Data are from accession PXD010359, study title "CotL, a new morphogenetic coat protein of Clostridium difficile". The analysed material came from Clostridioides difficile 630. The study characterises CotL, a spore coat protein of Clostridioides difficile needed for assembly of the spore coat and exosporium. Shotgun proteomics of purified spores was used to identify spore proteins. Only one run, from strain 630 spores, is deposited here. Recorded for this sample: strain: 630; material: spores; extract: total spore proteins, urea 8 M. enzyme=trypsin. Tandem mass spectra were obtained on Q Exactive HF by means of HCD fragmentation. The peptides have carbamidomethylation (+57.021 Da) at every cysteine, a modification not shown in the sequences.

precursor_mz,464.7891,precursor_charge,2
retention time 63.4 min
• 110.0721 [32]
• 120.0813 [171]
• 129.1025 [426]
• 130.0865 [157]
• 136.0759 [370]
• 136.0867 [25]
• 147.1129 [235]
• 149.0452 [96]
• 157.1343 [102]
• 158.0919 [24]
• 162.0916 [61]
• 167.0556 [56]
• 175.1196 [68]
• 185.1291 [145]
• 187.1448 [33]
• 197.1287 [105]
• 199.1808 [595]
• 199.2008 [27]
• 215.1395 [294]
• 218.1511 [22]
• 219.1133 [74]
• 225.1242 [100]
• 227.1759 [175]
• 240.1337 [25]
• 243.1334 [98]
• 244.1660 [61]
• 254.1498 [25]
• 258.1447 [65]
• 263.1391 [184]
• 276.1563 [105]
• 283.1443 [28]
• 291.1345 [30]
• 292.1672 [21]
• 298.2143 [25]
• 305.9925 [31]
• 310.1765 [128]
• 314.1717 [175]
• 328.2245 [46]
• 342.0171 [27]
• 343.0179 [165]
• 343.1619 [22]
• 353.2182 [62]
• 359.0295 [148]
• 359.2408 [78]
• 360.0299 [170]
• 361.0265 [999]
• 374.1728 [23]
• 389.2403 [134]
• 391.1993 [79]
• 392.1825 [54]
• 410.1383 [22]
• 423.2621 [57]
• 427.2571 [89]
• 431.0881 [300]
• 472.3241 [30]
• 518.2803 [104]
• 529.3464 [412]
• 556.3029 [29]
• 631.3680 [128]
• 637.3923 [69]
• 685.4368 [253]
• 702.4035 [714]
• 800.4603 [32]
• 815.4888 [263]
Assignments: 147.1129 = y1 +K, 276.1563 = y2 +E, 389.2403 = y3 +L, 518.2803 = y4 +E, 631.3680 = y5 +L, 702.4035 = y6 +A, 815.4888 = y7 +L, 227.1759 = b2 +IL, 298.2143 = b3 +A, 129.1025 = y1-H2O, 130.0865 = y1-NH3, 258.1447 = y2-H2O, 199.1808 = a2, 314.1717 = internal-ALE, 427.2571 = internal-LALE
Ranked matches:
1) ILALELEK (99%)
Formula: C43H77N9O13 | Calculated monoisotopic mass: 927.5641 Da | Share of listed intensity explained: 38% | Taxon: Clostridioides difficile | Measured neutral mass: 927.564 Da | Order not fixed by the main ion series: none